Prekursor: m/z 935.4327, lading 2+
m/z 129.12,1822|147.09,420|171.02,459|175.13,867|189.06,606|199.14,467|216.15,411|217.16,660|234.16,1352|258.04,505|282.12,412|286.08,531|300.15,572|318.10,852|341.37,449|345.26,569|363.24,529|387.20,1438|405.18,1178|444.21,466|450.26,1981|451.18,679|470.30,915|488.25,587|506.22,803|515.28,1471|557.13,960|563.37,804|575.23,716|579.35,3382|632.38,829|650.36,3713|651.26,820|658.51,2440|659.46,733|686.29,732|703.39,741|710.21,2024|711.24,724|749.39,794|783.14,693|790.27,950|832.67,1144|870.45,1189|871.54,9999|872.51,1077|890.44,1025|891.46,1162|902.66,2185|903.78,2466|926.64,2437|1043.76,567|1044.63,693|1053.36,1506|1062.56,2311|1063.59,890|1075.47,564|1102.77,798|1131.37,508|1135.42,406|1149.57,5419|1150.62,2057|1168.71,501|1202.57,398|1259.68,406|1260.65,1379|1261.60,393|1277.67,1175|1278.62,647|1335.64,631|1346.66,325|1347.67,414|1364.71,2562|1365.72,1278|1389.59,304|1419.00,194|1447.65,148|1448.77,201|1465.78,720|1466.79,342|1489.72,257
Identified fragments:
mz,ion
1149.57,y(11)
650.36,y(6)
1364.71,y(13)
926.64,p-H2O++
1062.56,y(10)
1150.62,y(11) 13C
450.26,y(4)
129.12,y(1)-H2O
387.20,b(4)-H2O
1260.65,y(12)-NH3
234.16,y(2)
1365.72,y(13) 13C
405.18,b(4)
1277.67,y(12)
790.27,b(8)-H2O
1063.59,y(10) 13C
632.38,y(6)-H2O
651.26,y(6) 13C
563.37,y(5)
506.22,b(5)
749.39,y(7)
703.39,b(7)-H2O
1465.78,y(14)
575.23,b(6)-H2O
1044.63,y(10)-H2O
451.18,y(4) 13C
217.16,y(2)-NH3
1278.62,y(12) 13C
189.06,b(2)
488.25,b(5)-H2O
345.26,y(3)-H2O
363.24,y(3)
258.04,b(3)-H2O
171.02,b(2)-H2O
147.09,y(1)
1347.67,y(13)-NH3
216.15,y(2)-H2O
1259.68,y(12)-H2O
1202.57,b(12)-H2O
1261.60,y(12)-NH3 13C
1466.79,y(14) 13C
1346.66,y(13)-H2O
1489.72,b(15)-H2O
1448.77,y(14)-NH3
1447.65,y(14)-H2O
Rank 1: TSSETSQSEPSVSLSESK - 0.99
Modifications: none
Formula: C74H124N20O36
Theoretical neutral mass: 1868.8487 Da
Bonds covered: 13 of 17
Protein: Centrosomal protein 43 (Cep43, Q66JX5)
Location: 195-212
Observed mass: 1868.851 Da
Residues whose order the peaks leave open: T1-S2, S3-E4, E9-S11

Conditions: The specimen is from Mus musculus. Recorded for this sample: strain: TX1072 female embryonic stem cell line or derived clone; material: embryonic stem cell nuclear extract; extract: anti-FLAG immunoprecipitation, on-bead digest. Protease: trypsin. Peptides were fragmented with HCD and the spectra were recorded on Orbitrap Fusion. Fragment masses are of low resolution, good to about 0.5 m/z.